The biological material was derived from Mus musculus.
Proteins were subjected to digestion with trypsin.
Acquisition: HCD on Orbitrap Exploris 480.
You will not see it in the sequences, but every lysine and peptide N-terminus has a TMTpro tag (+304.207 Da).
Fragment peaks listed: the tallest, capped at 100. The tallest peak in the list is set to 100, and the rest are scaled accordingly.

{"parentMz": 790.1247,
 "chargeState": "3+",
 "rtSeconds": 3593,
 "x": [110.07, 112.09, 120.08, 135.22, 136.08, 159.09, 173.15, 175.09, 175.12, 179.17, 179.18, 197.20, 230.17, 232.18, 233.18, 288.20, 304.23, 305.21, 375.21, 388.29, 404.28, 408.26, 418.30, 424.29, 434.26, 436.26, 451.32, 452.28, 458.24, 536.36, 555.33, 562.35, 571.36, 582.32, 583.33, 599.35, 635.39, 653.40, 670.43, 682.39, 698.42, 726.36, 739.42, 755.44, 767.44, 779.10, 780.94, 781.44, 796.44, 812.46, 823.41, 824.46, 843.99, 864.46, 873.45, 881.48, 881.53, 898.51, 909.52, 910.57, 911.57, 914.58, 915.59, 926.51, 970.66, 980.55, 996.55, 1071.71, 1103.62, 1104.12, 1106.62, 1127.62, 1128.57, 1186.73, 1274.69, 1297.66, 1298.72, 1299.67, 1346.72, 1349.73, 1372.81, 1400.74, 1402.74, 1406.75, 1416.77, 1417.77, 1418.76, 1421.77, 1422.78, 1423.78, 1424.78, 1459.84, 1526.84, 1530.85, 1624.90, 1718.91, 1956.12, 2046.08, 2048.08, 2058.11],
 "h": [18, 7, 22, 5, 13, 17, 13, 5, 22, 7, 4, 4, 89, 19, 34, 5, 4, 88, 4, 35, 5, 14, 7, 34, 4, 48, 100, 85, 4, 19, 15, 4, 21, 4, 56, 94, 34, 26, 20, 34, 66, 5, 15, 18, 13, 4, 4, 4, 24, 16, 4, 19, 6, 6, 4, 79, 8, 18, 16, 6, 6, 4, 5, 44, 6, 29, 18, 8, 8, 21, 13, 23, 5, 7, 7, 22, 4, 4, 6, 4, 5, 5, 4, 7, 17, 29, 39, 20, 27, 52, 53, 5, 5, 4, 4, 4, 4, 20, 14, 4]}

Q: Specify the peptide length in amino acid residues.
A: Its length is 13 residues.

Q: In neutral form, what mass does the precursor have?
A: Evaluating 3 × (m/z − 1.00728) gives 2367.352 Da.

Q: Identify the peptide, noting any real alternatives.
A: MFVGGLSWDTSKK
Match confidence: 99%
Close rivals: nothing close

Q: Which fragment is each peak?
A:
451.32,y1
970.66,y3
1071.71,y4
536.36,y4^2+
1186.73,y5
1372.81,y6
1459.84,y7
843.99,y10^2+
436.26,b1
583.33,b2
682.39,b3
739.42,b4
796.44,b5
909.52,b6
996.55,b7
1297.66,b9
408.26,a1
555.33,a2
881.53,a6
120.08,imm(F)
159.09,imm(W)
305.21,intact tag

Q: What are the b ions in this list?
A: b1, b2, b3, b4, b5, b6, b7 and b9.